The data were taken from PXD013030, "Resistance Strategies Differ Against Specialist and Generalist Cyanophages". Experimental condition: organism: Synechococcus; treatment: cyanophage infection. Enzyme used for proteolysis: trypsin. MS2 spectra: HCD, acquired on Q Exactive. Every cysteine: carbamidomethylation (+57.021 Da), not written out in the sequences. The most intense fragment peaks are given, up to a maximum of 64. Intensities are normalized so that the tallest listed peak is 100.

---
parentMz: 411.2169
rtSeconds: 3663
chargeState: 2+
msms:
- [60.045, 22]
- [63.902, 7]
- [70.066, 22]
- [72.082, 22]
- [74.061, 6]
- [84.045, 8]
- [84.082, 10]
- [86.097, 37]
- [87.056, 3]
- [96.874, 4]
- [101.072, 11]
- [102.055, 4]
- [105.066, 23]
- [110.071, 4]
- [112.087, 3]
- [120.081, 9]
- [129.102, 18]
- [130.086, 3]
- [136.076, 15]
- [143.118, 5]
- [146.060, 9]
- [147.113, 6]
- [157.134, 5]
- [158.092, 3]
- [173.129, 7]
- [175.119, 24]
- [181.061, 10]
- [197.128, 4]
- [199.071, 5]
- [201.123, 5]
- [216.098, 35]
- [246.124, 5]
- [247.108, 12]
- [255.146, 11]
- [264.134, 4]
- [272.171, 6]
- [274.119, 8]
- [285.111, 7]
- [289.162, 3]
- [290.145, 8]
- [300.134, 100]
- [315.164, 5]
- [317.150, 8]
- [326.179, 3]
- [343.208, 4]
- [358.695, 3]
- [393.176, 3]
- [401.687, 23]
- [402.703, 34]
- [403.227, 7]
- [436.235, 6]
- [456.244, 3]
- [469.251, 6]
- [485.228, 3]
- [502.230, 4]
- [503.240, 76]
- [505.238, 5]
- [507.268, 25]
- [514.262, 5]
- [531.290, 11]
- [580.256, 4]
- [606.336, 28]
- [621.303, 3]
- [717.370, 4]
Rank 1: SQVAFNR
Certainty: high
Precursor error: +0.1 ppm | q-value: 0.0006 | Residues the ladder does not order: S1-Q2
Interpreted peaks: 175.12 = y1, 289.16 = y2, 436.24 = y3, 507.27 = y4, 606.34 = y5, 216.10 = b2, 315.16 = b3, 158.09 = y1-17, 717.37 = y6-17, 199.07 = b2-17, 60.05 = a1, 402.70 = precursor-17^2, 72.08 = V immonium, 84.05 = Q-17 immonium, 87.06 = N immonium, 101.07 = Q immonium, 112.09 = R-17 immonium, 120.08 = F immonium